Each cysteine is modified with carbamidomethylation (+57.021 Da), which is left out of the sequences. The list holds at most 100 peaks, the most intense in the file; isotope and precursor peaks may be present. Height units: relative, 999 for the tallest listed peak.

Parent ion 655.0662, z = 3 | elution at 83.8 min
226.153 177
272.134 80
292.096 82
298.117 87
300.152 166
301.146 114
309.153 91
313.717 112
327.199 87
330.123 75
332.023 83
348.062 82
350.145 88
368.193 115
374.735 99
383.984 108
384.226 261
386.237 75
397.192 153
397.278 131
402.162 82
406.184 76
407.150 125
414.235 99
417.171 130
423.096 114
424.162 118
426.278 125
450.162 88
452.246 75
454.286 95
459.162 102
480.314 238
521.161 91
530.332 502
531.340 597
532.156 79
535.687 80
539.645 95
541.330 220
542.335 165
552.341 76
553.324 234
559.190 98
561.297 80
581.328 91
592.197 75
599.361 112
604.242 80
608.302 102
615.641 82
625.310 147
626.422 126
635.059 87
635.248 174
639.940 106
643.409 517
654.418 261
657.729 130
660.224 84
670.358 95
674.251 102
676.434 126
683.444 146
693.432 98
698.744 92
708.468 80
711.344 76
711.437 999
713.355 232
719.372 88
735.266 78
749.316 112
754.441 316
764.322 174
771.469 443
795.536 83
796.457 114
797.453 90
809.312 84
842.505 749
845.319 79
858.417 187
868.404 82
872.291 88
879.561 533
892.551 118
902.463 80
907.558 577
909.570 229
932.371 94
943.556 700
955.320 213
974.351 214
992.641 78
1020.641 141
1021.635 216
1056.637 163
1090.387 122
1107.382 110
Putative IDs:
#1 KELGILGPVITAQIGNVIK 90%
Calculated monoisotopic mass: 1962.1877 Da
Precursor mass error: -5.6 ppm
Order taken from the database: K1-I5, L6-G7, P8-V9, G15-K19
Annotated peaks: 300.152 int ELG; 327.199 int NVI; 386.237 y7++; 397.278 int LGIL; 414.235 int ITAQ; 454.286 b9++; 530.332 y5; 541.330 b5; 542.335 b5 13C; 552.341 b11-H2O++; 643.409 y6; 683.444 a7; 693.432 b7-H2O; 711.437 b7; 754.441 y7-NH3; 771.469 y7; 842.505 y8; 879.561 a9; 907.558 b9; 943.556 y9; 992.641 a10; 1020.641 b10; 1056.637 y10

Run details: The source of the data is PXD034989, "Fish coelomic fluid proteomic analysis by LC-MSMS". Proteolytic enzyme: trypsin. What were the spectra measured on? timsTOF Pro.